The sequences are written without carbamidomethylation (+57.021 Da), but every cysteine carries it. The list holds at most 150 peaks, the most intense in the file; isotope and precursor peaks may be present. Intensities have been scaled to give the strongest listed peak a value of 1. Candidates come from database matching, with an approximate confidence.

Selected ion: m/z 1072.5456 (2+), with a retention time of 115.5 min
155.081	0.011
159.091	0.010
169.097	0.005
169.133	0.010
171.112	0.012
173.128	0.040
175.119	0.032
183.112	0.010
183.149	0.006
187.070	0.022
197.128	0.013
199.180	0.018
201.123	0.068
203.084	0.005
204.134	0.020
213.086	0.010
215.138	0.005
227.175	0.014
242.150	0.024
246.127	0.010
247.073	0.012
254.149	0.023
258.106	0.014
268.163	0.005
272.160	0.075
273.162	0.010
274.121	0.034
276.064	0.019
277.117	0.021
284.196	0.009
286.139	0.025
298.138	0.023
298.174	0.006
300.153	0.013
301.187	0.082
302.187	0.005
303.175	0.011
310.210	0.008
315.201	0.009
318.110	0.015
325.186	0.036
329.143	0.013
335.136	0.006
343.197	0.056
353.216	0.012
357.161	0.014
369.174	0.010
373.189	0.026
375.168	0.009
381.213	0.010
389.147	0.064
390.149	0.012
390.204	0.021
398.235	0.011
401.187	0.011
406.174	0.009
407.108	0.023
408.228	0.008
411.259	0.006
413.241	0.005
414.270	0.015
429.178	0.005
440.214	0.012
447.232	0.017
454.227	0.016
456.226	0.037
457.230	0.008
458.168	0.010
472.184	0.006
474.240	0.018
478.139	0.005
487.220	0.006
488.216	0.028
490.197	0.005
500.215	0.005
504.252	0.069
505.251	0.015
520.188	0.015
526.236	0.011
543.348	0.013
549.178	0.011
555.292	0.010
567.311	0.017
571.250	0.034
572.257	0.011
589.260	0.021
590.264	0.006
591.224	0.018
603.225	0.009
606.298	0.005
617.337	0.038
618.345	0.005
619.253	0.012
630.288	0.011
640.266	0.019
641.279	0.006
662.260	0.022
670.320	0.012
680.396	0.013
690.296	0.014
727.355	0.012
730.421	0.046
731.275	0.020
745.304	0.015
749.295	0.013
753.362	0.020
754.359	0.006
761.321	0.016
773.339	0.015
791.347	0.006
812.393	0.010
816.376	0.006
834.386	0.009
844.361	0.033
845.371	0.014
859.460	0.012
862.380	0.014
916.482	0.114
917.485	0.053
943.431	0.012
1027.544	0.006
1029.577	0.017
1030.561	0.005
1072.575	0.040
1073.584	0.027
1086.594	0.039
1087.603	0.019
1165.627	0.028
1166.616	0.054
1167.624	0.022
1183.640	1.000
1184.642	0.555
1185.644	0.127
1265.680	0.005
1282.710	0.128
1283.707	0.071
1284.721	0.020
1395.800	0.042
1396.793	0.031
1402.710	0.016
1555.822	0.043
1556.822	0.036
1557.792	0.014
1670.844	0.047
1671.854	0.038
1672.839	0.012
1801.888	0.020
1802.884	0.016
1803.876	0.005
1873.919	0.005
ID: TVAAMDCLVPGIGEIIGGSQR - confident
Formula: C90H154N26O30S2 | Precursor mass error: +0.0 ppm | Explained intensity: 81% | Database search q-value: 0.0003 | Precursor neutral mass: 2143.077 Da
Assignments:
internal PG: 155.081
internal VP-CO: 169.133
internal VA: 171.112
a2: 173.128
y1: 175.119
b2-H2O: 183.112
internal GE: 187.070
internal VP: 197.128
internal II-CO: 199.180
b2: 201.123
internal AM: 203.084
internal II: 227.175
internal VAA: 242.150
internal CL-CO: 246.127
internal MD: 247.073
b3-H2O: 254.149
internal PGI: 268.163
b3: 272.160
b3+i: 273.162
internal CL: 274.121
internal DC: 276.064
internal IIG: 284.196
internal IGE: 300.153
y2: 303.175
internal LVP: 310.210
a4: 315.201
internal AMD: 318.110
b4-H2O: 325.186
b4: 343.197
internal CLV: 373.189
internal DCL: 389.147
internal DCL+i: 390.149
y3: 390.204
internal IGEI: 413.241
y4: 447.232
internal PGIGE: 454.227
b5-H2O: 456.226
b5-H2O+i: 457.230
b5: 474.240
internal AMDC: 478.139
y5-NH3: 487.220
internal DCLV: 488.216
y5: 504.252
internal MDCL: 520.188
internal PGIGEI: 567.311
b6-H2O: 571.250
b6-H2O+i: 572.257
b6: 589.260
b6+i: 590.264
y6: 617.337
y6+i: 618.345
y7: 730.421
b7-H2O: 731.275
b7: 749.295
a8: 834.386
b8-H2O: 844.361
b8-H2O+i: 845.371
y8: 859.460
b8: 862.380
y9: 916.482
y9+i: 917.485
b9-H2O: 943.431
y10: 1029.577
y11: 1086.594
y11+i: 1087.603
y12-H2O: 1165.627
y12-NH3: 1166.616
y12-NH3+i: 1167.624
y12: 1183.640
y12+i: 1184.642
y12+2i: 1185.644
y13-NH3: 1265.680
y13: 1282.710
y13+i: 1283.707
y13+2i: 1284.721
y14: 1395.800
y14+i: 1396.793
y15: 1555.822
y15+i: 1556.822
y16: 1670.844
y16+i: 1671.854
y17: 1801.888
y17+i: 1802.884
y17+2i: 1803.876

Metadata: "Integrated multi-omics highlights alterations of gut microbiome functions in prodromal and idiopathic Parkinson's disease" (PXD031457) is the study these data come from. Digestion was done with trypsin. Recorded on Q Exactive HF.